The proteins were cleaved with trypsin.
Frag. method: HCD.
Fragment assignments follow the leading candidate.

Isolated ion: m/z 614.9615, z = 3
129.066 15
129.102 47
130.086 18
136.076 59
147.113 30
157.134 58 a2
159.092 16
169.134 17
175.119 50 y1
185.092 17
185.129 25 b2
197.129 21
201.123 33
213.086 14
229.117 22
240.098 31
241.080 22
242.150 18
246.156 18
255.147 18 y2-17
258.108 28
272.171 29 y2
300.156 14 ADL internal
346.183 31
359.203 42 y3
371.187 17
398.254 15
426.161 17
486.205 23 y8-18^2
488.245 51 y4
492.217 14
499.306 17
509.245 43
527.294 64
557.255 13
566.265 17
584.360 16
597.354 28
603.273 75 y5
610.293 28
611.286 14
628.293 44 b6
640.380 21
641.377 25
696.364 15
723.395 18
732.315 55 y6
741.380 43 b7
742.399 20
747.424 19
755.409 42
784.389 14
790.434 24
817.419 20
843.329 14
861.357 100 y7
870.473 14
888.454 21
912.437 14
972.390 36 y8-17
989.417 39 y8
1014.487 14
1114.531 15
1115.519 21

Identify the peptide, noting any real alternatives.
AIEQADLLQEEDESPR
Confidence in the match: 0.99
Further peaks fit a co-eluting peptide: RIQEITEQLDITTSEYEKEK (4+, m/z 614.06): 147.113: y1; 527.294: b4; 640.380: b5; 870.473: b7; 1114.531: y9